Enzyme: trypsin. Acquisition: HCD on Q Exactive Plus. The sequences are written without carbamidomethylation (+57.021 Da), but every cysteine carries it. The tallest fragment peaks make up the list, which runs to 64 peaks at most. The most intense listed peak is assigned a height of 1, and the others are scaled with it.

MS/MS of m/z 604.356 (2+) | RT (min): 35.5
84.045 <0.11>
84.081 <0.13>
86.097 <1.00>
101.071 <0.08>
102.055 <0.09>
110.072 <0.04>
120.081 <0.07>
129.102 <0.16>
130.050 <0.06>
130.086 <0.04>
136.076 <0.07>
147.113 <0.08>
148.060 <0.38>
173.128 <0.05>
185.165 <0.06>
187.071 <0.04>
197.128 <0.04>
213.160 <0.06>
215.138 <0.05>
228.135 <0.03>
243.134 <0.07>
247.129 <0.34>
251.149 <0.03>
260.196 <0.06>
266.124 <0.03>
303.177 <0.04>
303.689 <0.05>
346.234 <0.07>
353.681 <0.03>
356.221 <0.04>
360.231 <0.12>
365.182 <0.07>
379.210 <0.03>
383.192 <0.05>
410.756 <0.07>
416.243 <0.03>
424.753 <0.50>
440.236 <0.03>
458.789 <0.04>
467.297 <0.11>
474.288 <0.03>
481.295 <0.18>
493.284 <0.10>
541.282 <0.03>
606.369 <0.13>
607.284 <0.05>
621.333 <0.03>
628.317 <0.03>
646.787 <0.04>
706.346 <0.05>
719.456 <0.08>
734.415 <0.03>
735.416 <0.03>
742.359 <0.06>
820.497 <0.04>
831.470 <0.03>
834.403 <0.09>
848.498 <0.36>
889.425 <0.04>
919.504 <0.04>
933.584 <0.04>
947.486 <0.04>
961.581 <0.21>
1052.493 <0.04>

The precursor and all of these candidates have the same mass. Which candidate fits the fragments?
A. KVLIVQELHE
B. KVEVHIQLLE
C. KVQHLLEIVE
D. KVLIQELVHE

(C)
The b and y ions that match come to 1 for A, 2 for B, 11 for C and 2 for D.

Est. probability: 0.99
Peaks accounted for:
84.045  E-H2O immonium
84.081  K-NH3 immonium
86.097  L/I immonium
101.071  Q immonium
102.055  E immonium
110.072  H immonium
130.050  y1-H2O
148.060  y1
185.165  int IV-CO
213.160  int IV
215.138  int LE-CO
228.135  int VQ
243.134  int LE
247.129  y2
251.149  int HL
266.124  int QH
303.689  b5(2+)
360.231  b6(2+)
379.210  int QHL
416.243  b7-NH3(2+)
424.753  b7(2+)
481.295  b8(2+)
493.284  b4
606.369  b5
719.456  b6
820.497  a7
831.470  b7-NH3
848.498  b7
933.584  a8
961.581  b8
Another precursor seems to contribute: EGLTVQEYFNSTHGAR (3+, m/z 603.62): b2 187.071, y3 303.177, y4 440.236, y5 541.282, y6 628.317, y7 742.359, y8 889.425, y9 1052.493